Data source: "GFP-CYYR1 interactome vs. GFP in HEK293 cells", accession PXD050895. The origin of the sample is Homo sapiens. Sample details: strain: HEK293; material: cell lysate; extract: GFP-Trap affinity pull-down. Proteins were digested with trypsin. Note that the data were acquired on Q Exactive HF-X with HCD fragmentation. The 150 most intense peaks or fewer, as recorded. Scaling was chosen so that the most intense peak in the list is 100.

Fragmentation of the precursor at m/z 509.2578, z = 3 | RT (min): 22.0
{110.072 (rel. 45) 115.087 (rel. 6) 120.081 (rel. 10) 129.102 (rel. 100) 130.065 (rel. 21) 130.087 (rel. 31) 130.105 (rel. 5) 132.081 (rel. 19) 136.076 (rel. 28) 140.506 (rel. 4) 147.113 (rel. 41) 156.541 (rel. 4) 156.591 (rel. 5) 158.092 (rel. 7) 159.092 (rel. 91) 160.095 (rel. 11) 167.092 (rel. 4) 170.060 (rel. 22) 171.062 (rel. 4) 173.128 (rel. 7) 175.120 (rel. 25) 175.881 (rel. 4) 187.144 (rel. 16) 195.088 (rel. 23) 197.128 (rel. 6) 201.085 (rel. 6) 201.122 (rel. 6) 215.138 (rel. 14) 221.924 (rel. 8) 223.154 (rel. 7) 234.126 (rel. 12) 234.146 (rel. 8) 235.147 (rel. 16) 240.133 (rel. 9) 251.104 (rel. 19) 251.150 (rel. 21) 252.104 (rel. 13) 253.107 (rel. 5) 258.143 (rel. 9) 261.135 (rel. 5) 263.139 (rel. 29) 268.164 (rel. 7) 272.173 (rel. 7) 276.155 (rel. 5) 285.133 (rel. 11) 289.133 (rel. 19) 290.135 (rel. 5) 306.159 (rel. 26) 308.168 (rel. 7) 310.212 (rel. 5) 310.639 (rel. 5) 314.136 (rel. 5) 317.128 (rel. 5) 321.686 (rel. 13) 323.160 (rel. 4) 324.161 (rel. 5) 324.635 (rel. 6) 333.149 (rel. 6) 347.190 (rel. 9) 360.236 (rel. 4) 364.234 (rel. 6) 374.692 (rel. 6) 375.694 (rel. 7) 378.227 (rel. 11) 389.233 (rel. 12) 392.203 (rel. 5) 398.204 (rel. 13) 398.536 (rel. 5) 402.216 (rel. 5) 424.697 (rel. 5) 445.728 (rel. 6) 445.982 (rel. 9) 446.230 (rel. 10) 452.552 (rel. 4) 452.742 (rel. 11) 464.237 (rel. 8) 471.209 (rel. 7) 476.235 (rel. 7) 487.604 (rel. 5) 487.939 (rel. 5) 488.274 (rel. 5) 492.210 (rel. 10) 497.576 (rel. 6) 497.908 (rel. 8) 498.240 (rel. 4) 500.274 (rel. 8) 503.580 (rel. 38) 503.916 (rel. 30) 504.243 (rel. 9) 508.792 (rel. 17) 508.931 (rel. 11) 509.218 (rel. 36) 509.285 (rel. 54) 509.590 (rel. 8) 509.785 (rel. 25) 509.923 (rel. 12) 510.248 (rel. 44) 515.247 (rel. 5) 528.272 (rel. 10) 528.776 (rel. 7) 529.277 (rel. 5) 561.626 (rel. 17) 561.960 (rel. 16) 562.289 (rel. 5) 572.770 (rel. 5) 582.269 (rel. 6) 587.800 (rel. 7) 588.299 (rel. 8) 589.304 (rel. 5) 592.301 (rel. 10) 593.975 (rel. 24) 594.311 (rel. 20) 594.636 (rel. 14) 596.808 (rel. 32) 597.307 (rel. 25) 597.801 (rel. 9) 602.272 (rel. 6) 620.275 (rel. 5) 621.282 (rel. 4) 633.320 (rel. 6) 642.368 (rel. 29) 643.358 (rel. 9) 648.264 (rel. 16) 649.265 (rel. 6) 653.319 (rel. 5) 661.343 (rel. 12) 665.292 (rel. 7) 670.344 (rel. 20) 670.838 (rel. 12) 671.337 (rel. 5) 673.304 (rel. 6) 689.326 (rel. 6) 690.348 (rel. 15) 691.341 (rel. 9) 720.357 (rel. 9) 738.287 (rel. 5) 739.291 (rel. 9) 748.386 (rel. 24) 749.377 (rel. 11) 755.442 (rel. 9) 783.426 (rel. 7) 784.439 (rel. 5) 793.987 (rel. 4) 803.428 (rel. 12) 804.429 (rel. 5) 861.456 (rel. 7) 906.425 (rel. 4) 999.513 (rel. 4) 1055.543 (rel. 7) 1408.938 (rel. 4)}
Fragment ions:
147.113 y1
276.155 y2
347.190 y3
476.235 y4
661.343 y6
748.386 y7
374.692 y7++
861.456 y8
1055.543 y10
528.272 y10++
596.808 y11++
398.204 y11+++
670.344 y12++
471.209 b3
665.292 b5
333.149 b5++
129.102 y1-H2O
130.087 y1-NH3
258.143 y2-H2O
130.065 y2-NH3++
587.800 y11-H2O++
588.299 y11-NH3++
306.159 a2
503.580 prec-NH3+++
308.168 internal GHL
110.072 imm(H)
120.081 imm(F)
159.092 imm(W)
130.105 y1-H2O 13C
160.095 imm(W) 13C
398.536 y11+++ 13C
503.916 prec-NH3+++ 13C
528.776 y10++ 13C
529.277 y10++ 13C2
597.307 y11++ 13C
Interpretation: WFHGHLSGKEAEK (confident, 99%)
Molecular formula: C70H100N20O19; Theoretical neutral mass: 1524.7474 Da; Precursor error: +2.8 ppm; Share of listed intensity explained: 37%; Backbone bonds with an ion: 10 of 12; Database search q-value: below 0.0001; Protein: Tyrosine-protein phosphatase non-receptor type 11 (PTPN11, Q06124); Organism: Homo sapiens; Precursor neutral mass: 1524.752 Da; Residues whose order the peaks leave open: G4-H5, G8-K9